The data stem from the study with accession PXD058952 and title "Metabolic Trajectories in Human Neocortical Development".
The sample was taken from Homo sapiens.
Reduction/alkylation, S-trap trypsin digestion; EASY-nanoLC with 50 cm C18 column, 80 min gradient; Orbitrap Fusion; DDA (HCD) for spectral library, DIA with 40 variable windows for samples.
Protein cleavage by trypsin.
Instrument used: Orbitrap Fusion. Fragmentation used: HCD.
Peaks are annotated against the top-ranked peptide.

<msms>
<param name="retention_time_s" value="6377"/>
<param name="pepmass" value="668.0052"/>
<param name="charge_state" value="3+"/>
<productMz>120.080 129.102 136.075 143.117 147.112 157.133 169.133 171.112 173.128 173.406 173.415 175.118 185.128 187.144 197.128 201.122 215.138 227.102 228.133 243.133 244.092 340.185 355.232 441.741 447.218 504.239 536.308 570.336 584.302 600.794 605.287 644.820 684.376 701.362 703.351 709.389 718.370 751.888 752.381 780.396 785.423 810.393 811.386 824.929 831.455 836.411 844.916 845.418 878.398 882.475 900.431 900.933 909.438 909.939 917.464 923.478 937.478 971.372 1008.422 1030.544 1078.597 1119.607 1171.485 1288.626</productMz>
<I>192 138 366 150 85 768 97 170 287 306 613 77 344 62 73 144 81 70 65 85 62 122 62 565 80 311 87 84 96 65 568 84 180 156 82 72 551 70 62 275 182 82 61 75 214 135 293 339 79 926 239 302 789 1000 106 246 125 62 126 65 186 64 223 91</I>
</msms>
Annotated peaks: {"y1": 147.11, "y7": 917.46, "y8": 1030.54, "y10": 1288.63, "y10^2+": 644.82, "y11^2+": 701.36, "y12^2+": 751.89, "y13^2+": 780.40, "y14^2+": 844.92, "y15^2+": 909.44, "b2": 185.13, "y1-H2O": 129.10, "y7-NH3": 900.43, "y14-NH3^2+": 836.41, "y15-NH3^2+": 900.93, "a2": 157.13, "y14^2+ isotope": 845.42, "y15^2+ isotope": 909.94}
Ranked matches:
1. AIEEGTLEEIEEEVRQK, 99%
Modified residues: none
Molecular formula: C84H140N22O34
Monoisotopic mass: 2000.9902 Da
Precursor error: +1.8 ppm
Matched intensity: 38%
Bonds covered: 9 of 16
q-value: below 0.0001
Neutral mass: 2000.994 Da
Likely also present: TVDFTQDSNYLLTGGQDK, charge 3, m/z 667.99; its peaks: b2 201.12, y4 447.22, y5 504.24, y6 605.29, y7 718.37, y8 831.46, b9 1008.42, b10 1171.49